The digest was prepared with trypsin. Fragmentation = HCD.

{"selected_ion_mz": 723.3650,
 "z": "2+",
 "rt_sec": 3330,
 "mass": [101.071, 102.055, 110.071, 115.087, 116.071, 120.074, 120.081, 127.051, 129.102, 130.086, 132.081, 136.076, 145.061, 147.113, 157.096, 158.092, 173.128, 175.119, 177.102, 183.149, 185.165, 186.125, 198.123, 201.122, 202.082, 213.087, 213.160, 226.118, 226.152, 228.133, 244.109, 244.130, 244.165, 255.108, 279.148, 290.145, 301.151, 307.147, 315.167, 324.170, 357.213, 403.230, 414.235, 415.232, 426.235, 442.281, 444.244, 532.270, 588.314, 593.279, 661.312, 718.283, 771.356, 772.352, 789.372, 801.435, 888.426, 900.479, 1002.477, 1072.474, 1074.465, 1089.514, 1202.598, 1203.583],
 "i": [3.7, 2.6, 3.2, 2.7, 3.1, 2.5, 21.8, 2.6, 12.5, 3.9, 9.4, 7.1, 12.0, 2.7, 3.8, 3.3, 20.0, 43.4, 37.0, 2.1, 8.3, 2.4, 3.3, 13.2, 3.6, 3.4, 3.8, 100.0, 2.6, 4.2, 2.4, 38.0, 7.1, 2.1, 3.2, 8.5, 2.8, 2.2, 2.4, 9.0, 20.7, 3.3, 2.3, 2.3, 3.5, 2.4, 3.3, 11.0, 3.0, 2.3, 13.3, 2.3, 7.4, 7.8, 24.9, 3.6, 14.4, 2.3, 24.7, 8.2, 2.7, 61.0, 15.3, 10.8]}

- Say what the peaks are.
  m/z 226.12: b2-H2O
m/z 1089.51: y9
m/z 175.12: y1
m/z 244.13: b2
m/z 789.37: y6
m/z 1002.48: y8
m/z 357.21: b3
m/z 173.13: LS-CO internal
m/z 1202.60: y10
m/z 661.31: y5
m/z 201.12: LS internal
m/z 145.06: b1
m/z 532.27: y4
m/z 290.15: y2
m/z 185.17: VL-CO internal
m/z 772.35: y6-NH3
m/z 771.36: y6-H2O
m/z 228.13: VQ internal
m/z 213.16: VL internal
m/z 101.07: imm(Q)
m/z 202.08: SN internal
m/z 426.24: b4-H2O
m/z 158.09: y1-NH3
m/z 403.23: y3
m/z 444.24: b4
m/z 301.15: SNV internal
m/z 102.06: imm(E)
m/z 315.17: LSN internal
m/z 414.24: VLSN internal

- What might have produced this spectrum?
  [Carbamyl]-TVLSNVQEELDR - confident

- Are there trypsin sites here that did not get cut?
  Count: 0.

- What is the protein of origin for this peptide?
  Cytoplasmic dynein 1 light intermediate chain 2 (DYNC1LI2, O43237), residues 463 to 474.